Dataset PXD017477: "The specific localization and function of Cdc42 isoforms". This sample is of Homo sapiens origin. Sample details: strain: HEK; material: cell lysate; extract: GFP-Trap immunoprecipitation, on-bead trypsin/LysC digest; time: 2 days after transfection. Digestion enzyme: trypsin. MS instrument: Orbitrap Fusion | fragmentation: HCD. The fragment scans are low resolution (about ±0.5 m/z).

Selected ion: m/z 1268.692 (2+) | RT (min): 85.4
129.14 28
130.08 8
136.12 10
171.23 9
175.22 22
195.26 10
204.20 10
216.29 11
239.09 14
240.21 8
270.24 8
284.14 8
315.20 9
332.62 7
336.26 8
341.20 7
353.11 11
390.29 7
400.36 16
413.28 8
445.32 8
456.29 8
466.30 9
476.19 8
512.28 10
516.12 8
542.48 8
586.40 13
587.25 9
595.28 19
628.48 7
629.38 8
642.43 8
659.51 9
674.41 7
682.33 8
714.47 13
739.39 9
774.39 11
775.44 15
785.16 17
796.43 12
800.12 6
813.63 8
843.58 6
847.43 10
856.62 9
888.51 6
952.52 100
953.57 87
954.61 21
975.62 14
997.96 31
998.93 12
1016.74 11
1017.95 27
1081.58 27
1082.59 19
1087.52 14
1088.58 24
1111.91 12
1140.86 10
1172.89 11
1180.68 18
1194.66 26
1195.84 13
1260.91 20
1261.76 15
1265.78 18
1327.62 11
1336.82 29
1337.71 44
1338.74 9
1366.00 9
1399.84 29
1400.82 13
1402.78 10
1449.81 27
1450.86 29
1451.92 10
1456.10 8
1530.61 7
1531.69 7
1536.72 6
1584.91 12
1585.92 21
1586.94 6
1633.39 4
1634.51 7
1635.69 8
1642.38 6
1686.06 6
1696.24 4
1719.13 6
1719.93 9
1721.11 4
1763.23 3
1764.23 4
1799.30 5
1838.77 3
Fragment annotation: 175.22 (y1 +R); 400.36 (y3 +PK); 629.38 (y5 +TQ); 952.52 (y8 +PPE); 1081.58 (y9 +E); 1194.66 (y10 +L); 1265.78 (y11 +A); 1336.82 (y12 +A); 1449.81 (y13 +L); 171.23 (b2 +GL); 413.28 (b4 +KN); 512.28 (b5 +V); 659.51 (b6 +F); 774.39 (b7 +D); 1087.52 (b10 +EAI); 1584.91 (b15); 642.43 (b6-NH3); 1082.59 (y9+i); 1195.84 (y10+i); 1450.86 (y13+i)
Peptide call: GLKNVFDEAILAALEPPETQPKR
ID confidence: 0.99
Alternative assignments: nothing close
PTMs: none | Elemental formula: C114H186N30O35 | Theoretical neutral mass: 2535.3697 Da | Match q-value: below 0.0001 | Residues the ladder does not order: G1-L2, K3-N4, E8-I10, P16-E18, T19-Q20, P21-K22